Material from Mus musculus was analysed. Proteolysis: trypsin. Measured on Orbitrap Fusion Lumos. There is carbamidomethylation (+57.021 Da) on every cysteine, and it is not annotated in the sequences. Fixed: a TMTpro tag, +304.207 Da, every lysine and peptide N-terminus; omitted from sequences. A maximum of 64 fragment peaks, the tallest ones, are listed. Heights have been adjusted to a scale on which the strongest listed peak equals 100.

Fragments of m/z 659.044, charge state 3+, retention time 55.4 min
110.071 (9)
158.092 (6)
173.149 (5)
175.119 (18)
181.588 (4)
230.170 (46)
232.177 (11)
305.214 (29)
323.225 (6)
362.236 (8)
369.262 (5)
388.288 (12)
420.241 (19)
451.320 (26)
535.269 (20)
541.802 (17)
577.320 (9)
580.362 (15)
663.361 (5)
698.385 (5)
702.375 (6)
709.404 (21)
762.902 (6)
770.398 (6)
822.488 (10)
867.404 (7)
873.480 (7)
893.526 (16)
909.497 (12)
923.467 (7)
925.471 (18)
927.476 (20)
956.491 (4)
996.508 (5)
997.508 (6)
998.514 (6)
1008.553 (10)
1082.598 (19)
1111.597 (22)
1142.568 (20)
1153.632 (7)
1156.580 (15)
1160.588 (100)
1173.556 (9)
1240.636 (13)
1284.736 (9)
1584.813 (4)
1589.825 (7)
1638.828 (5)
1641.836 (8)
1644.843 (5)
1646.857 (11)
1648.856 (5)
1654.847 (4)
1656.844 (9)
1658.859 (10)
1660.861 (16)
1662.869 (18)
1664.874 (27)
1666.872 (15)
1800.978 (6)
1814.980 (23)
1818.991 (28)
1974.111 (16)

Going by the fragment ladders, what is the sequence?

The neutral mass of the precursor (m/z 659.044, 3+) is 1974.110 Da.

In the y series, reading runs from the C-terminus and begins at water plus a proton (19.018):
y1 451.320: +432.302 = K(+304.21)
y2 580.362: +129.042 = E
y3 709.404: +129.042 = E
y4 822.488: +113.084 = L/I
y5 893.526: +71.038 = A
y6 1008.553: +115.027 = D
Spacing between the final y ion and MH+: 966.56 = unidentified residues

From the N-terminus, the b series, with one proton (1.007) as its origin:
b1 420.241: +419.234 = D with the terminal +304.21
b2 535.269: +115.028 = D
b4 1082.598: +547.329 = possibly D + K(+304.21) (order not shown)
b5 1153.632: +71.034 = A

From b 535.269, y 1008.553 and the neutral mass: 432.30 = K(+304.21)

The peptide assignment is DDKDAIEEK, for which the calculated mass is 1974.109 Da. Note that the steps do not separate L from I.

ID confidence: 99%
Peak assignments: 305.214 (whole tag), 451.320 (y1), 709.404 (y3), 535.269 (b2), 420.241 (b1), 1082.598 (b4), 541.802 (b4^2), 893.526 (y5), 580.362 (y2), 822.488 (y4), 1008.553 (y6), 577.320 (b5^2), 1153.632 (b5), 762.902 (b8^2), 698.385 (b7^2), 663.361 (int. DKD)